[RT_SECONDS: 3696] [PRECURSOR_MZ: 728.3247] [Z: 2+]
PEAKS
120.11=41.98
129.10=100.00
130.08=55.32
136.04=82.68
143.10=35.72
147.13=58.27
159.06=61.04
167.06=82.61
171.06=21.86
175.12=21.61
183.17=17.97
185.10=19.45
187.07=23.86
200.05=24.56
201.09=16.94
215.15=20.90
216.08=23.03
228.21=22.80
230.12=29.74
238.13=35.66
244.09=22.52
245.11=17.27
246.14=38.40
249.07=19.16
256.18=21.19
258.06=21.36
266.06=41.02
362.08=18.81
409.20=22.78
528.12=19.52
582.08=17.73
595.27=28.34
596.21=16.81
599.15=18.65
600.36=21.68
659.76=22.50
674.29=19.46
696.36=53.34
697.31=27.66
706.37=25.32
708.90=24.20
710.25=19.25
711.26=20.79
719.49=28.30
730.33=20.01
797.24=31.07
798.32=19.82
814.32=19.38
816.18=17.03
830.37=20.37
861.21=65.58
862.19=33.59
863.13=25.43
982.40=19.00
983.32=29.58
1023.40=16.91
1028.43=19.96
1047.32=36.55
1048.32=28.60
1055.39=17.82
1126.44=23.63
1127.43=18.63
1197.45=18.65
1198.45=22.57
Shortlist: {"H(+57.02)AM(+15.99)DAFDWYVK": "50%", "(+57.02)-HAM(+15.99)DAFDWYVK": "5%"}
Precursor neutral mass: 1454.635 Da
Ion assignments for the leading candidate: {"129.10": "y1-H2O", "136.04": "imm(Y)", "167.06": "a1", "861.21": "b7", "159.06": "imm(W)", "147.13": "y1", "120.11": "imm(F)", "266.06": "b2", "246.14": "y2", "1047.32": "b8", "238.13": "a2", "862.19": "b7 M+1", "1048.32": "b8 M+1", "595.27": "y4", "719.49": "p-H2O 2+", "228.21": "y2-H2O", "409.20": "y3", "528.12": "b4", "710.25": "y5", "599.15": "b5"}

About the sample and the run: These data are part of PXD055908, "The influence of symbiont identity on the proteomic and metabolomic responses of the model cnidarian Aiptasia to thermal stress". The sample was prepared from Exaiptasia diaphana. Recorded for this sample: material: host tissue fraction (symbionts removed). Protein digestion was performed with trypsin. MS/MS on Orbitrap Fusion Lumos, fragmentation by HCD. Fragment tolerance: 0.5 m/z.